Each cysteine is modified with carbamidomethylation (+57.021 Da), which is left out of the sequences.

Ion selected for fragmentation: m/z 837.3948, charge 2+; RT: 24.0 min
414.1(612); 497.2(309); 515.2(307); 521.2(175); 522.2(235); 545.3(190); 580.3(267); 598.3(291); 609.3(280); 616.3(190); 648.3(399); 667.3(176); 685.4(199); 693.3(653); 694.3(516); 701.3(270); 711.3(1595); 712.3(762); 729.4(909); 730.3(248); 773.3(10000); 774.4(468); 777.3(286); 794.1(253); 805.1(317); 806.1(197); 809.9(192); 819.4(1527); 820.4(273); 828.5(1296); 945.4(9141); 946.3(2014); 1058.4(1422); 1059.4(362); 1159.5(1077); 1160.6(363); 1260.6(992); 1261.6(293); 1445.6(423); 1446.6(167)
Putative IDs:
- PMGQTTLPAEQEESR, probability 0.99
Mods: none
Calculated monoisotopic mass: 1672.7726 Da
Error: +1.4 ppm
Explained intensity: 59%
Bonds covered: 7 of 14
Neutral mass: 1672.775 Da
Order not shown by the fragments: P1-M2, G3-Q4, P8-A9, Q11-R15
Matched peaks: b_4+ 414.1 | b_5-H2O+ 497.2 | b_5+ 515.2 | y_10++ 580.3 | b_6-H2O+ 598.3 | b_6+ 616.3 | y_5+ 648.3 | a_7+ 701.3 | b_7-H2O+ 711.3 | b_7+ 729.4 | b_7+ iso1 730.3 | y_6+ 777.3 | parent-H2O++ 828.5 | y_8+ 945.4 | y_8+ iso1 946.3 | y_9+ 1058.4 | y_9+ iso1 1059.4 | y_10+ 1159.5 | y_10+ iso1 1160.6 | y_11+ 1260.6 | y_11+ iso1 1261.6 | y_13+ 1445.6 | y_13+ iso1 1446.6

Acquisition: Sample details: run type: standard; material: synthetic tryptic peptide pool. Instrument and fragmentation method: Orbitrap Fusion ETD, CID. Expect fragment mass errors of up to 0.5 m/z. No biological sample was used; the peptides were synthesised.